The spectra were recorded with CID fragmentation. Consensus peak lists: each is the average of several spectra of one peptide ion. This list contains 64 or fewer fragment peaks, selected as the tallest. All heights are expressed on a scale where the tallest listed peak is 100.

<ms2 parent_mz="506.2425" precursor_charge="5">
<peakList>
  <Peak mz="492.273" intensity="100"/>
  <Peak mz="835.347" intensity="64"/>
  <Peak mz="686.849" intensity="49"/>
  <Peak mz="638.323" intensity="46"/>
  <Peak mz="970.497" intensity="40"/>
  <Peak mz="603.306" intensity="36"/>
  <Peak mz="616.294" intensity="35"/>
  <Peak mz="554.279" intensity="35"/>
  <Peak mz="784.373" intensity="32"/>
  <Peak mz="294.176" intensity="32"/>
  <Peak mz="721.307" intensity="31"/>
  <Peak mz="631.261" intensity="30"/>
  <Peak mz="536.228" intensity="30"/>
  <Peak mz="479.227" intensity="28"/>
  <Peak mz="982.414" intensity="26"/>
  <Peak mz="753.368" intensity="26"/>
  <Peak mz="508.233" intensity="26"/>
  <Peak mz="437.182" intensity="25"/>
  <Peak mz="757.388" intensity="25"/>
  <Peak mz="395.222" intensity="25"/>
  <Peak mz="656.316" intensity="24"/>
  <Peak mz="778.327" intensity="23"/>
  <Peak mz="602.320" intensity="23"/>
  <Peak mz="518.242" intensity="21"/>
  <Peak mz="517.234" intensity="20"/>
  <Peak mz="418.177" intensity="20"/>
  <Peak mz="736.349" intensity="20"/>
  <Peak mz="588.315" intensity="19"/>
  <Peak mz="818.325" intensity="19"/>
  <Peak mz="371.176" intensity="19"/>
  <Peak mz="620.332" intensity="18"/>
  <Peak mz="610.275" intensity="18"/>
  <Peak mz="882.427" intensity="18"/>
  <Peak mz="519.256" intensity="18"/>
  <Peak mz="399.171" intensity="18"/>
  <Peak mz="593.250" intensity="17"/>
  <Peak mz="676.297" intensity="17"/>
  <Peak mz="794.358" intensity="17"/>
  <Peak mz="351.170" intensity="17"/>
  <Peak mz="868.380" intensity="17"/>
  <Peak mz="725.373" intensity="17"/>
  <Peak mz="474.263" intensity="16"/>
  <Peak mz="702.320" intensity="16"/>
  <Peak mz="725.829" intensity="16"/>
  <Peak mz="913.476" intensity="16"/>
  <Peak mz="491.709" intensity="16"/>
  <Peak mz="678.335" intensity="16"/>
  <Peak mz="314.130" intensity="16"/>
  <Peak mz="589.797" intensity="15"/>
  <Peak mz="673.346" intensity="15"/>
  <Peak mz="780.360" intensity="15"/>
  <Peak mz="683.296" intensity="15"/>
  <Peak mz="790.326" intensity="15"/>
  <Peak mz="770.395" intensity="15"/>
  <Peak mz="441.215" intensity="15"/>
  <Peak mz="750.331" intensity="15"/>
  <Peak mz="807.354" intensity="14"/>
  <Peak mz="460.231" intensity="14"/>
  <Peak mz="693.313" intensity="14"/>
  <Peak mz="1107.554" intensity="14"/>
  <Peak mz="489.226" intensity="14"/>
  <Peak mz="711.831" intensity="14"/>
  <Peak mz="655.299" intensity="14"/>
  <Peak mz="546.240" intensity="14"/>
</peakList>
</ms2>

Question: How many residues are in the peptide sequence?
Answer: 23 residues in total.

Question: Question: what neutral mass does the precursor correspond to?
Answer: The value is 2526.176 Da, the product of (m/z − 1.00728) and 5.

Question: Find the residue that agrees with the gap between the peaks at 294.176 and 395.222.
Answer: The separation is 101.046, consistent with threonine (T) at residue mass 101.048.

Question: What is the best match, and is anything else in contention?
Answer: [Acetyl]-MFGFGHHGQNPPAHGGVHQPTFK
Estimated confidence: confident, 99%

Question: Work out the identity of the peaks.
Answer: 294.176 (y(2)); 351.170 (int(HGGV)); 395.222 (y(3)); 399.171 (int(GFGH)); 418.177 (b(11)+++); 437.182 (int(HGQN)); 460.231 (int(PPAHG)); 474.263 (y(4)-H2O); 492.273 (y(4)); 519.256 (int(PAHGGV)); 554.279 (y(10)++); 589.797 (y(11)++); 602.320 (y(5)-H2O); 603.306 (y(5)-NH3); 620.332 (y(5)); 638.323 (y(12)++); 678.335 (y(13)-NH3++); 686.849 (y(13)++); 736.349 (y(21)+++); 757.388 (y(6)); 794.358 (b(22)+++); 913.476 (y(8)); 970.497 (y(9)); 1107.554 (y(10))

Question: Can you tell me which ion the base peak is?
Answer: m/z 492.273 represents y(4), namely the last 4 residues (PTFK), charge 1+.

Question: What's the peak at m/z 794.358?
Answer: The ion at m/z 794.358 is b(22)+++, corresponding to the first 22 residues (MFGFGHHGQNPPAHGGVHQPTF), charge 3+.